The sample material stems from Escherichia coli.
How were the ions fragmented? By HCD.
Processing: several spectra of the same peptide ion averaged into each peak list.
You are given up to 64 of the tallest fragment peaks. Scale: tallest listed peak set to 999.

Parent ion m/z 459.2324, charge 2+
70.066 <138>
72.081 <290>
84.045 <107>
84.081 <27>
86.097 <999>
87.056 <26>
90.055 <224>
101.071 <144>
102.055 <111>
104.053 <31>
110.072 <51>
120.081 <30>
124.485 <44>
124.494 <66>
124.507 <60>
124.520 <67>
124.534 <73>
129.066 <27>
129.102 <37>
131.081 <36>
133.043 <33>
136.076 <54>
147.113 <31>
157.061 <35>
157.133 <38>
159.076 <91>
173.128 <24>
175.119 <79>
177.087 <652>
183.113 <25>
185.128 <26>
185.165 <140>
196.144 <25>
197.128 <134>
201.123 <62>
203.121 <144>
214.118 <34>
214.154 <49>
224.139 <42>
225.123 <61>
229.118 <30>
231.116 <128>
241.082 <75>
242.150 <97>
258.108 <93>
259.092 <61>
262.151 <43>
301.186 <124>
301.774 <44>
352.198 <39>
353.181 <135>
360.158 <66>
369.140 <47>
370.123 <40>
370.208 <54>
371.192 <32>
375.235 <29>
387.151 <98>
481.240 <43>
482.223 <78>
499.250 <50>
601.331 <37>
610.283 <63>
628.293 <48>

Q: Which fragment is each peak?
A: 90.055 [y1] | 177.087 [y2] | 242.150 [b2] | 370.208 [b3] | 499.250 [b4] | 628.293 [b5] | 159.076 [y2-18] | 224.139 [b2-18] | 225.123 [b2-17] | 352.198 [b3-18] | 353.181 [b3-17] | 481.240 [b4-18] | 482.223 [b4-17] | 610.283 [b5-18] | 101.071 [a1] | 214.154 [a2] | 173.128 [internal-LS-28] | 183.113 [internal-LS-18] | 201.123 [internal-LS] | 241.082 [internal-EE-18] | 258.108 [internal-QE] | 259.092 [internal-EE] | 369.140 [internal-QEE-18] | 371.192 [internal-LQE] | 387.151 [internal-QEE] | 84.045 [Imm-E-18] | 86.097 [Imm-L/I] | 102.055 [Imm-E]

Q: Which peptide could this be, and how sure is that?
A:
- QLQEELSA, 0.99

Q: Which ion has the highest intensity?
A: m/z 86.097 is due to Imm-L/I, that is, the immonium ion of leucine or isoleucine.

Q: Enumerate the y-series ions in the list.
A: y1 and y2.